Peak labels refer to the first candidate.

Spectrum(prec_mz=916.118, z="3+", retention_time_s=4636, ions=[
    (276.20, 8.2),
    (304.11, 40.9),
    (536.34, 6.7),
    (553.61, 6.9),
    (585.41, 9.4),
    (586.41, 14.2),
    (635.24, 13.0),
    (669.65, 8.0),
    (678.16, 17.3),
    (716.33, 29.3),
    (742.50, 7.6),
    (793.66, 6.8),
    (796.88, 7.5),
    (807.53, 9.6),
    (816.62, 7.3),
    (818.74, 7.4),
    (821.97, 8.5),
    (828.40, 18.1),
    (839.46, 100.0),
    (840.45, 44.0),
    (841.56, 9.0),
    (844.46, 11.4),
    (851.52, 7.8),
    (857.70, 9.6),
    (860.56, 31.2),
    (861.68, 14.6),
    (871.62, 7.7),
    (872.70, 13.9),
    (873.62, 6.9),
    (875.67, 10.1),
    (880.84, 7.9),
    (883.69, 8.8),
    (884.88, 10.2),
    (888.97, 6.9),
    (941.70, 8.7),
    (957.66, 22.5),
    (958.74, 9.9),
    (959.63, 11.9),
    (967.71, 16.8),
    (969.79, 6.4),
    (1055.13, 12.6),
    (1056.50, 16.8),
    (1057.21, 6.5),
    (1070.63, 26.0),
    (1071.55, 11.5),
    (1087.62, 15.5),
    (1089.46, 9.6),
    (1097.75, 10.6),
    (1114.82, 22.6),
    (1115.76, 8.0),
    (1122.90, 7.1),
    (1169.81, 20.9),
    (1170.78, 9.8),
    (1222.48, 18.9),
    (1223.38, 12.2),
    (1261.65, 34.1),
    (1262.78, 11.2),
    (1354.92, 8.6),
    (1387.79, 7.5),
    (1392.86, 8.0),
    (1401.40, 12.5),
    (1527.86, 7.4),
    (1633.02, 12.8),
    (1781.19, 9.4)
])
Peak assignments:
304.11: y2 +ER
742.50: y5 +HWD
839.46: y6 +P
967.71: y7 +K
1114.82: y8 +F
1261.65: y9 +F
1392.86: y10 +M
635.24: y15^3
844.46: b8
957.66: b9 +L
1070.63: b10 +L
1169.81: b11 +V
585.41: b11^2
1354.92: b13 +NA
1633.02: b15 +MF
1222.48: b21^2
1097.75: y8-17
678.16: b13^2 or y17^3
716.33: b6 or y18^3
840.45: y6 iso1
958.74: b9 iso1
1071.55: b10 iso1
1115.76: y8 iso1
1170.78: b11 iso1
1262.78: y9 iso1
Top candidate: DVERTDGALLVNAMFFKPHWDER
Chance of being right: 99%
Modified residues: none; Formula: C123H184N34O36S; Calculated mass: 2745.3333 Da; Matched intensity: 57%; Neutral mass: 2745.332 Da

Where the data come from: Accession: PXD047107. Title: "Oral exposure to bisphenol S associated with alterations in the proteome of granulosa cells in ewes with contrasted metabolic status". Sample organism: Ovis aries. Experimental condition: strain: Ile-de-France; material: granulosa cells from preovulatory follicles; fraction: gel band 3. The protein sample was treated with trypsin for digestion. Tandem mass spectra were obtained on LTQ Orbitrap Velos. The fragment scans are low resolution (about ±0.5 m/z).